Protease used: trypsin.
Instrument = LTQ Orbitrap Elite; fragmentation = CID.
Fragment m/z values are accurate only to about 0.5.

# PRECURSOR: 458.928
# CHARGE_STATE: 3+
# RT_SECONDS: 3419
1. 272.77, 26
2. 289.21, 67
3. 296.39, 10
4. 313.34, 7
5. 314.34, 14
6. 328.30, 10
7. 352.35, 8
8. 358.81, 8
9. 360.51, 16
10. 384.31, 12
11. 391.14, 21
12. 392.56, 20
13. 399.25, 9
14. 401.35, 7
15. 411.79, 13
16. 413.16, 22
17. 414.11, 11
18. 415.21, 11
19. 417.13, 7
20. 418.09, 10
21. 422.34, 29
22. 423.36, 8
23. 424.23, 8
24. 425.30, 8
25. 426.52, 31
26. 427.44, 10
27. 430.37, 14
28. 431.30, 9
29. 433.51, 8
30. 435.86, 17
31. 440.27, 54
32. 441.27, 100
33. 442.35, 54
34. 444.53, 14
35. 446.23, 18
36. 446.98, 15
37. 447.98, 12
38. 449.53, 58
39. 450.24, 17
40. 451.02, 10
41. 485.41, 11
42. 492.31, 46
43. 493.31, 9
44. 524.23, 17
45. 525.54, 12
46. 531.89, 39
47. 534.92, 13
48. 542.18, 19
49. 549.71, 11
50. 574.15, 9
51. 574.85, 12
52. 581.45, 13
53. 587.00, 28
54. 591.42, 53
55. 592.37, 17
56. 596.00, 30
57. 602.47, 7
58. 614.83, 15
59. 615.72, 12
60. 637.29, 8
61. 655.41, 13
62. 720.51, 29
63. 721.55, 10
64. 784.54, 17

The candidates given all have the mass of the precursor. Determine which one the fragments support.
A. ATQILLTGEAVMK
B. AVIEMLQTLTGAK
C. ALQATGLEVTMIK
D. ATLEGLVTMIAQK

Choice C, ALQATGLEVTMIK. b and y ions matched in the spectrum: 3 for A, 2 for B, 16 for C and 1 for D.

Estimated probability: 99%
Fragment annotation: 313.34 (b3), 328.30 (b7++), 384.31 (b4), 391.14 (y3), 417.13 (y7++), 485.41 (b5), 492.31 (y4), 493.31 (y4 isotope), 531.89 (y10++), 591.42 (y5), 592.37 (y5 isotope), 596.00 (y11++), 614.83 (b12++), 637.29 (b7-H2O), 655.41 (b7), 720.51 (y6), 721.55 (y6 isotope), 784.54 (b8)